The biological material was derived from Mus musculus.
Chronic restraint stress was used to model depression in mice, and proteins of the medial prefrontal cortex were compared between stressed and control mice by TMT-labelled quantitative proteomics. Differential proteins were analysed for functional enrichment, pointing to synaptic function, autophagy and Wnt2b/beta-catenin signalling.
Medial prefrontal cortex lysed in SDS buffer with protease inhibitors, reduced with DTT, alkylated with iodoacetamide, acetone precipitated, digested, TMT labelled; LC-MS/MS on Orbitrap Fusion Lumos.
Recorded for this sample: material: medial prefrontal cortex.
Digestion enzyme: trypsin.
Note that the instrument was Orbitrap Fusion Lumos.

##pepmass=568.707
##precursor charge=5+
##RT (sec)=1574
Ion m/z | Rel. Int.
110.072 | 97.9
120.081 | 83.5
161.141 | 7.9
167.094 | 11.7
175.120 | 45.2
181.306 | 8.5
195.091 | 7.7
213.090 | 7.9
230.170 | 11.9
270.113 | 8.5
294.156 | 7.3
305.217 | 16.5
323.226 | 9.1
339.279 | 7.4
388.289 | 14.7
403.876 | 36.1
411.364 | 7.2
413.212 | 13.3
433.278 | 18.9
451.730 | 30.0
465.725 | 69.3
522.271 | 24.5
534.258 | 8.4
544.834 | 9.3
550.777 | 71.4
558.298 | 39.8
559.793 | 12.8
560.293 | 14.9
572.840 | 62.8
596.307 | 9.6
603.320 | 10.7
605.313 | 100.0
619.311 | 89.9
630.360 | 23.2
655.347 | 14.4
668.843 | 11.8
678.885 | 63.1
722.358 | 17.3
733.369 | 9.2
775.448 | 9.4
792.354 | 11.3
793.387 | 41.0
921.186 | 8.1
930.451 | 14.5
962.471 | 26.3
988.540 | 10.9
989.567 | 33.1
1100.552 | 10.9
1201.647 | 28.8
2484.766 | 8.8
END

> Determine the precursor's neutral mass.
With 1.00728 as the proton mass, (m/z − 1.00728) × 5 = 2838.499 Da.

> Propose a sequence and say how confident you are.
(+304.21)-QC(+57.02)EAHLGHVFPDGPK(+304.21)PTGQR
ID confidence: 0.99
Could also be: none found

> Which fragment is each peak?
immonium H at 110.072; immonium F at 120.081; y1 at 175.120; internal-PD at 213.090; internal-GHV at 294.156; whole tag at 305.217; b8+++ at 413.212; b1 at 433.278; b5++ at 465.725; b6++ at 522.271; b7++ at 550.777; y5 at 558.298; y8++ at 572.840; b8++ at 619.311; y9++ at 630.360; b9++ at 668.843; y10++ at 678.885; b3 at 722.358; b10-H2O++ at 733.369; b4 at 793.387; b5 at 930.451; b7 at 1100.552

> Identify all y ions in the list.
y1, y5, y8, y9 and y10.

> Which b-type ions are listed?
b1, b3, b4, b5, b6, b7, b8 and b9.